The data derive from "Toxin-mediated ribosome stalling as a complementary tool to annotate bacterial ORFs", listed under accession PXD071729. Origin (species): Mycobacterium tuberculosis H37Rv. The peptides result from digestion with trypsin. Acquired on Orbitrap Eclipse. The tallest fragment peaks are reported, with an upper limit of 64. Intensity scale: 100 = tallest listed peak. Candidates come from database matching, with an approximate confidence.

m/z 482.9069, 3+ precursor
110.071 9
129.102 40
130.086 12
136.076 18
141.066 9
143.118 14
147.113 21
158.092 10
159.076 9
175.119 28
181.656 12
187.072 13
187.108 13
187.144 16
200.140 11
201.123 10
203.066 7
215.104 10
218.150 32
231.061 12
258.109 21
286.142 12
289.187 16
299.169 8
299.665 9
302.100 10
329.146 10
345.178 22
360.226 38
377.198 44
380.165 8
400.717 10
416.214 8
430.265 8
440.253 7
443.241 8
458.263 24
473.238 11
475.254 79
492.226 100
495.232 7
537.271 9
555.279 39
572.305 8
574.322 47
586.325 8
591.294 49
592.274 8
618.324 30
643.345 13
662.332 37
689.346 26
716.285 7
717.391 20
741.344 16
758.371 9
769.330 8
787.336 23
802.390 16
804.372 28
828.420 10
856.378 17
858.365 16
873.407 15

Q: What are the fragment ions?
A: 147.113 y1 +K | 218.150 y2 +A | 289.187 y3 +A | 360.226 y4 +A | 475.254 y5 +D | 574.322 y6 +V | 689.346 y7 +D | 804.372 y8 +N(deam) | 495.232 y10^2+ +NA | 345.178 b3 +KTD | 458.263 b4 +L | 572.305 b5 +N | 643.345 b6 +A | 758.371 b7 +N(deam) | 873.407 b8 +D | 129.102 y1-H2O | 130.086 y1-NH3 | 200.140 y2-H2O | 201.123 y2-NH3 | 440.253 b4-H2O | 555.279 b5-NH3 | 741.344 b7-NH3 | 856.378 b8-NH3 | 430.265 a4 | 159.076 AN(deam)-CO internal | 187.072 AN(deam) internal | 187.108 DV-CO internal | 203.066 N(deam)D-CO internal | 215.104 DV internal | 231.061 N(deam)D internal | 258.109 DAA internal | 286.142 VDA internal | 302.100 AN(deam)D internal | 329.146 DAAA internal

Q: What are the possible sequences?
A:
- KTDLNAN(deam)DVDAAAK	very strong, 99%

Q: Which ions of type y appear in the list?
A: y1, y2, y3, y4, y5, y6, y7, y8 and y10.